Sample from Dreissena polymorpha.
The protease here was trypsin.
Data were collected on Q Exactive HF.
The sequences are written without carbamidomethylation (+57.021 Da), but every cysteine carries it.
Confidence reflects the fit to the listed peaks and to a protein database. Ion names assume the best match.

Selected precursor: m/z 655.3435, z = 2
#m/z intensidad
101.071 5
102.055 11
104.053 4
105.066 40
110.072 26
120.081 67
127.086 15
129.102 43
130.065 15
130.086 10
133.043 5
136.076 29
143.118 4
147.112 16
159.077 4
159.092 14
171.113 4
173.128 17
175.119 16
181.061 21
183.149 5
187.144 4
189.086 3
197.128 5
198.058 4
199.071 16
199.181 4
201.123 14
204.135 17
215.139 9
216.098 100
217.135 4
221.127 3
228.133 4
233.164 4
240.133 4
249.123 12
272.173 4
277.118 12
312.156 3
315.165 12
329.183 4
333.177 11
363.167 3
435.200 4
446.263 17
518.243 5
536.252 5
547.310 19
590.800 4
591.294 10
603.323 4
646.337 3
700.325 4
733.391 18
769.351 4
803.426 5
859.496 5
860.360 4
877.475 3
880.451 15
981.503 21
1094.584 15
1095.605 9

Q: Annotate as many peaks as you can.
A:
* 147.11 = y1
* 204.14 = y2
* 333.18 = y3
* 446.26 = y4
* 547.31 = y5
* 733.39 = y6
* 880.45 = y7
* 981.50 = y8
* 1094.58 = y9
* 216.10 = b2
* 329.18 = b3
* 129.10 = y1-18
* 130.09 = y1-17
* 315.17 = y3-18
* 199.07 = b2-17
* 312.16 = b3-17
* 646.34 = parent-18^2+
* 187.14 = IT-28 internal
* 197.13 = IT-18 internal
* 215.14 = IT internal
* 221.13 = TF-28 internal
* 249.12 = TF internal
* 435.20 = TFW internal
* 536.25 = TFWT internal
* 101.07 = imm. Q
* 102.06 = imm. E
* 120.08 = imm. F
* 159.09 = imm. W

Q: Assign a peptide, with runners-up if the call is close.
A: SQITFWTLEGK
Conf.: near certain

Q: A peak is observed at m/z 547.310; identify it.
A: m/z 547.310: y5, the last 5 residues (TLEGK), charge 1+.

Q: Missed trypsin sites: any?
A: Count: 0.

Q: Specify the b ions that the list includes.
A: b2 and b3.

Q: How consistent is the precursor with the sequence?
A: +0.8 ppm, based on a calculated m/z of 655.3430.